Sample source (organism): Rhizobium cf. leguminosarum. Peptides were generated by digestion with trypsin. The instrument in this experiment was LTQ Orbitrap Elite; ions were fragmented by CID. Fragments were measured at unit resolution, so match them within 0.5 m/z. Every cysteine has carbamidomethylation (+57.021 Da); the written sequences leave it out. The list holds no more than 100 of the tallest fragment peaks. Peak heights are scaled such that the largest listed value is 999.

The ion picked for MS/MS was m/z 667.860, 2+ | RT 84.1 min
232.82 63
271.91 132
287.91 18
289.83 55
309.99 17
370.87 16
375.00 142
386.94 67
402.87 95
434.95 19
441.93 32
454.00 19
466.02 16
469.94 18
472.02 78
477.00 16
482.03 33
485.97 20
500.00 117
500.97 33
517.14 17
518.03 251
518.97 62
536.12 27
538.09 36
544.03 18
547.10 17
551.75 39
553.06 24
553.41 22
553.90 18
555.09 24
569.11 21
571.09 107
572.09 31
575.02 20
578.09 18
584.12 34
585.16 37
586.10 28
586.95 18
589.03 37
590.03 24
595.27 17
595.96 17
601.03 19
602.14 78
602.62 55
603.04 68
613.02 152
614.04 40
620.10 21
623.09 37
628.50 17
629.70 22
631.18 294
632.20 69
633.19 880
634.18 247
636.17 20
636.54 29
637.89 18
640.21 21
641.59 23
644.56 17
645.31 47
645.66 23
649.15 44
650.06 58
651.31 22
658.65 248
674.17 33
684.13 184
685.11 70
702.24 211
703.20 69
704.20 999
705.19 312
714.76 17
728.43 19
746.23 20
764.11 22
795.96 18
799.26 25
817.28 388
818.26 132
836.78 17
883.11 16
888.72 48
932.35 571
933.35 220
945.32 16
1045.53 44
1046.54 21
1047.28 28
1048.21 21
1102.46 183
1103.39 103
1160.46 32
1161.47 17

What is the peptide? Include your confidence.
MTGLDIAPTFIR (secure, 99%)

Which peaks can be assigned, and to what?
271.91 (b3-H2O) | 375.00 (a4) | 402.87 (b4) | 500.00 (b5-H2O) | 500.97 (b5-H2O M+1) | 518.03 (b5) | 518.97 (b5 M+1) | 536.12 (y4) | 551.75 (y10 2+) | 602.14 (y11 2+) | 613.02 (b6-H2O) | 614.04 (b6-H2O M+1) | 631.18 (b6) | 632.20 (b6 M+1) | 633.19 (y5) | 634.18 (y5 M+1) | 658.65 (precursor-H2O 2+) | 674.17 (a7) | 684.13 (b7-H2O) | 685.11 (b7-H2O M+1) | 702.24 (b7) | 703.20 (b7 M+1) | 704.20 (y6) | 705.19 (y6 M+1) | 799.26 (b8) | 817.28 (y7) | 818.26 (y7 M+1) | 932.35 (y8) | 933.35 (y8 M+1) | 1045.53 (y9) | 1046.54 (y9 M+1) | 1047.28 (b10) | 1048.21 (b10 M+1) | 1102.46 (y10) | 1103.39 (y10 M+1) | 1160.46 (b11) | 1161.47 (b11 M+1)

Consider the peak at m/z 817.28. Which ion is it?
The signal at m/z 817.28 is annotated y7: the last 7 residues (IAPTFIR), charge 1+.

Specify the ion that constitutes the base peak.
The ion observed at m/z 704.20 is y6. It represents the last 6 residues (APTFIR), charge 1+.

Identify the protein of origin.
Class I SAM-dependent methyltransferase (EHI47_30390, A0A444HN59, Rhizobium leguminosarum), residues 70 to 81 (other genes whose proteins hold it: 9).